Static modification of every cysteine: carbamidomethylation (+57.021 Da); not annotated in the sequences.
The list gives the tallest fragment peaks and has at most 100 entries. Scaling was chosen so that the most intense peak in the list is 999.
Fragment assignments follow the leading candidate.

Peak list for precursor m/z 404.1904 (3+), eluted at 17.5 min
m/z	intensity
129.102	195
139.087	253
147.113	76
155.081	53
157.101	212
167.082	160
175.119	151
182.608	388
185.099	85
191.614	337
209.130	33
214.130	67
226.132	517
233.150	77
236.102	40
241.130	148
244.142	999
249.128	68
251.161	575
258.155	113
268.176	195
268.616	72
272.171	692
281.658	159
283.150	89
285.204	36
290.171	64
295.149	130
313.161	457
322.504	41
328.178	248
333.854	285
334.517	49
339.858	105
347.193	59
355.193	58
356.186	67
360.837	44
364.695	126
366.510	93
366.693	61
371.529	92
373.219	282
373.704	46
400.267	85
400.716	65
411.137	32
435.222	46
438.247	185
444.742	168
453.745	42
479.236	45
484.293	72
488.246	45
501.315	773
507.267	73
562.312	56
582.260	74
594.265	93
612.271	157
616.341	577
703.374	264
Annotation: 147.113: y1; 400.267: y3; 501.315: y4; 251.161: y4++; 616.341: y5; 703.374: y6; 400.716: y7++; 244.142: b2; 411.137: b3; 129.102: y1-H2O; 484.293: y4-NH3; 226.132: b2-H2O; 313.161: b3-H3PO4; 249.128: b5-H3PO4++; 612.271: b6-H3PO4; 371.529: precursor-H3PO4+++; 258.155: int. TR
Putative IDs:
  RSS[Phospho]PSDTRPK (80%)
  RS[Phospho]SPSDTRPK (20%)
Same sequence; the site is what is uncertain.
Taxon: Homo sapiens

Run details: The sample material stems from Homo sapiens. Sample conditions: material: cancer cell line. Digestion: trypsin. Acquired on Q Exactive Plus.